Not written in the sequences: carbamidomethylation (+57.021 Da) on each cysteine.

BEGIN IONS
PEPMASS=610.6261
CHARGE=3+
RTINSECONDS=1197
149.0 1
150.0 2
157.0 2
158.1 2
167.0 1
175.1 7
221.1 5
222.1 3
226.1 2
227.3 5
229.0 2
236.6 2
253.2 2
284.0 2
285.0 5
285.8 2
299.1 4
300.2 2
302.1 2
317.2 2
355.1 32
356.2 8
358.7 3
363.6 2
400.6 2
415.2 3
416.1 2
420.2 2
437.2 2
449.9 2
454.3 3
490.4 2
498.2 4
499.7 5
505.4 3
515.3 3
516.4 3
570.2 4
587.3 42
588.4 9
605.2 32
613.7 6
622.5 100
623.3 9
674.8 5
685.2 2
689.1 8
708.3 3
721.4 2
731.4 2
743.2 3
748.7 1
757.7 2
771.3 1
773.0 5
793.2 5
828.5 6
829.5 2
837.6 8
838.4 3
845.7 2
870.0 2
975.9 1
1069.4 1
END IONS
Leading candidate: REEGDLRENGGYHAAR (firm, 99%)
PTMs: none; Molecular formula: C74H116N28O27; Monoisotopic mass: 1828.8565 Da; Precursor mass error: +0.0 ppm; Measured neutral mass: 1828.856 Da
Ions assigned:
158.1: y1-NH3
175.1: y1
317.2: y3
415.2: b3
587.3: b5
588.4: b5 M+1
622.5: y11++
689.1: b12++
708.3: y13++
773.0: y14++
793.2: b14++
837.6: y15++

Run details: The material is from Mycolicibacterium smegmatis. Experimental condition: material: whole cells; medium: Middlebrook 7H9; time: mid-exponential phase (OD600 0.8); genotype: nagA deletion mutant. The proteins underwent trypsin digestion. For these measurements the instrument was Orbitrap Fusion. MS2 resolution: low (0.5 m/z tolerance).